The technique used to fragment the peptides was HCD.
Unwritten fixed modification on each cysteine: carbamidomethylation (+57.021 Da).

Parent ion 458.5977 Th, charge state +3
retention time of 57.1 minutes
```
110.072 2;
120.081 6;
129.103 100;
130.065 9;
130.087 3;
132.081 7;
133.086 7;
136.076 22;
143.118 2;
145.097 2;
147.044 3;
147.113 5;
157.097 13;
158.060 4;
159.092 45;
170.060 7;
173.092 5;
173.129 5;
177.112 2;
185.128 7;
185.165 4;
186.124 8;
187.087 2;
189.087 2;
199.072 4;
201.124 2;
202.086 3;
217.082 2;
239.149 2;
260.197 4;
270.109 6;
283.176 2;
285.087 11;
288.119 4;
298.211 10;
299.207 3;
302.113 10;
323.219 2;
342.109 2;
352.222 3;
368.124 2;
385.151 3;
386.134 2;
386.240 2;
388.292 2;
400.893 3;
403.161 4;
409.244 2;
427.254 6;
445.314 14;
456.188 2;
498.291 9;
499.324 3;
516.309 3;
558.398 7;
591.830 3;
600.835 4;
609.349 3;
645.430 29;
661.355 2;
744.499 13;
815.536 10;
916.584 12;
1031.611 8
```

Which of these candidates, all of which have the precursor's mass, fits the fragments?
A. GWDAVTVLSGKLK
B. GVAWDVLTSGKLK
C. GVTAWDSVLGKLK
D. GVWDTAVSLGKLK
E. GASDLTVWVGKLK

D - GVWDTAVSLGKLK. A count of matched b and y ions gives 7 for A, 6 for B, 8 for C, 14 for D and 4 for E.

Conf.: 0.99
Marked peaks: 129.103 (a2) | 130.087 (y1-17) | 145.097 (internal TA-28) | 147.113 (y1) | 157.097 (b2) | 159.092 (W immonium) | 173.092 (internal TA) | 173.129 (internal SL-28) | 186.124 (internal GK) | 189.087 (internal DT-28) | 199.072 (internal DT-18) | 201.124 (internal SL) | 217.082 (internal DT) | 260.197 (y2) | 270.109 (internal DTA-18) | 288.119 (internal DTA) | 299.207 (internal LGK) | 302.113 (internal WD) | 323.219 (y6^2) | 385.151 (internal WDT-18) | 386.240 (internal SLGK) | 388.292 (y3) | 403.161 (internal WDT) | 445.314 (y4) | 516.309 (y10^2) | 558.398 (y5) | 600.835 (y11-17^2) | 609.349 (y11^2) | 645.430 (y6) | 744.499 (y7) | 815.536 (y8) | 916.584 (y9) | 1031.611 (y10)